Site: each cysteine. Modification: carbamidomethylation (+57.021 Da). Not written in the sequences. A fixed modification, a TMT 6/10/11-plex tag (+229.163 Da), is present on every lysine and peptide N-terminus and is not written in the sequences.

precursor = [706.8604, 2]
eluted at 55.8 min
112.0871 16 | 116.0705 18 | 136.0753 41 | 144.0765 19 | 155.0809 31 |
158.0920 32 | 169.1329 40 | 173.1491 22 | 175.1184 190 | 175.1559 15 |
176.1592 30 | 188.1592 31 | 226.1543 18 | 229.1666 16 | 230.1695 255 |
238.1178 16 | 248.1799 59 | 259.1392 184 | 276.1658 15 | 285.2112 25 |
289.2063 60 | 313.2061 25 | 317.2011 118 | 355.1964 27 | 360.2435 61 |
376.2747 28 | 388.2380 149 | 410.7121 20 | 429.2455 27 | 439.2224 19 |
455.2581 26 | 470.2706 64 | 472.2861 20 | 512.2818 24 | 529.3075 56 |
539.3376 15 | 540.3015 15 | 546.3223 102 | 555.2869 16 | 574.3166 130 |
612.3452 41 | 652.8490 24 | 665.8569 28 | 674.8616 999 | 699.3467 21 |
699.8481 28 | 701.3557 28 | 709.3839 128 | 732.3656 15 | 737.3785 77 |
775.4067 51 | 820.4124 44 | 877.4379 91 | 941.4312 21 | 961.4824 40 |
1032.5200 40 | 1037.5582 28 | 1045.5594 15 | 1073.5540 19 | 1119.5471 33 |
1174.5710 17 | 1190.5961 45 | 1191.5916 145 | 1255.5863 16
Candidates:
- SAWYM[Oxidation]GPVTR, 99%
Mods: oxidation on M5; Molecular formula: C61[13C]4H98N15[15N]O17S; Explained intensity: 76%; Bond coverage: 8 of 9; Protein: Crk-like protein (Crkl, P47941); Location: 12-21; Species: Mus musculus; Observed mass: 1411.706 Da
Interpreted peaks: y1 at 175.1184, y2 at 276.1658, y4 at 472.2861, y5 at 529.3075, b1 at 317.2011, b2 at 388.2380, b3 at 574.3166, b4 at 737.3785, b6 at 941.4312, y1-NH3 at 158.0920, y2-NH3 at 259.1392, y4-NH3 at 455.2581, y5-NH3 at 512.2818, y6-CH4SO at 612.3452, y7-CH4SO at 775.4067, y8-CH4SO at 961.4824, y9-CH4SO at 1032.5200, b5-CH4SO at 820.4124, b6-CH4SO at 877.4379, b8-CH4SO at 1073.5540, b8-H2O at 1119.5471, a1 at 289.2063, a2 at 360.2435, a3 at 546.3223, a4 at 709.3839, parent-CH4SO^2 at 674.8616, GPVT internal at 355.1964, imm(R-NH3) at 112.0871, imm(Y) at 136.0753, tag ion at 230.1695

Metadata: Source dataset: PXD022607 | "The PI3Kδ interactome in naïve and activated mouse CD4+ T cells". The sample was obtained from Mus musculus. Recorded for this sample: material: CD4+ T cell blasts; extract: streptavidin affinity purification; mixed: p110δ-AviTag vs control pull-down, unstimulated vs TCR-stimulated. Peptides were produced with trypsin as the protease. Instrument: Q Exactive Plus; fragmentation: HCD.